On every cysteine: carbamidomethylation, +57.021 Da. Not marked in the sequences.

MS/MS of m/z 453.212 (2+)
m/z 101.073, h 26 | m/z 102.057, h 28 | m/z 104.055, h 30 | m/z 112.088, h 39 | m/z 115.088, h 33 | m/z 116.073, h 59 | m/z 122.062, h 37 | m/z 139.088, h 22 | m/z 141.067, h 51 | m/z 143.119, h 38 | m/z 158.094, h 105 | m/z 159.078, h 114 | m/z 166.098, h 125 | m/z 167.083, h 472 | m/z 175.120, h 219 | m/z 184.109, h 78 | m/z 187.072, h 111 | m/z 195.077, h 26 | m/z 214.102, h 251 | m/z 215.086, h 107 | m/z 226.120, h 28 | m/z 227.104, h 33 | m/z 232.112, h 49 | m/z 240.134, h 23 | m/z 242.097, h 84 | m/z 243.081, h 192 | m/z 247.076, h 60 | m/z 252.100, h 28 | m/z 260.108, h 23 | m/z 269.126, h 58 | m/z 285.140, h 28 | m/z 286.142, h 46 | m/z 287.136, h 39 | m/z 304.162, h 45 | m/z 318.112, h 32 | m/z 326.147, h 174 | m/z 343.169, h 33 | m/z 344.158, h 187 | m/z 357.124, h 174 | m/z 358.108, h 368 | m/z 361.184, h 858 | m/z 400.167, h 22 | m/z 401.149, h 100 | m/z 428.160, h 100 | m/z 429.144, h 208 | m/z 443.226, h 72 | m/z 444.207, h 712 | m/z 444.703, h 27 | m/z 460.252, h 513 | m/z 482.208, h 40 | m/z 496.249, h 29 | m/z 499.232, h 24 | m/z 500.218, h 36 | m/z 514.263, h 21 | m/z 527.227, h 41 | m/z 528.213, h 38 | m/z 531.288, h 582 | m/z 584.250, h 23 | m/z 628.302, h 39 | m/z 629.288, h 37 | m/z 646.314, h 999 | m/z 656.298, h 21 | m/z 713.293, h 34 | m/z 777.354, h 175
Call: QMDAVGER (0.99)
Formula: C35H60N12O14S
Explained intensity: 76%
Backbone bonds with an ion: 7 of 7
Precursor neutral mass: 904.409 Da
Fragment ions: 646.314: y6, 361.184: y3, 444.207: parent-H2O++, 531.288: y5, 460.252: y4, 358.108: b3-NH3, 175.120: y1, 429.144: b4-NH3, 243.081: b2-NH3, 344.158: y3-NH3, 777.354: y7, 357.124: b3-H2O, 159.078: int. DA-CO, 187.072: int. DA, 158.094: y1-NH3, 428.160: b4-H2O, 242.097: b2-H2O, 443.226: y4-NH3, 247.076: int. MD, 232.112: a2, 286.142: int. DAV, 304.162: y2, 527.227: b5-H2O, 628.302: y6-H2O, 112.088: immonium R-NH3, 287.136: y2-NH3, 528.213: b5-NH3, 629.288: y6-NH3, 713.293: b7-H2O, 343.169: y3-H2O, 318.112: int. MDA, 104.055: immonium M, 444.703: parent-NH3++, 584.250: b6-H2O, 260.108: b2, 514.263: y5-NH3

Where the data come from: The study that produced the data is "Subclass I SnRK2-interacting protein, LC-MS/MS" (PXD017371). The material is from Arabidopsis thaliana. Sample details: material: seedlings, GFP immunoprecipitate; extract: anti-GFP co-immunoprecipitation. The protein sample was treated with trypsin for digestion. Data acquired on TripleTOF 5600.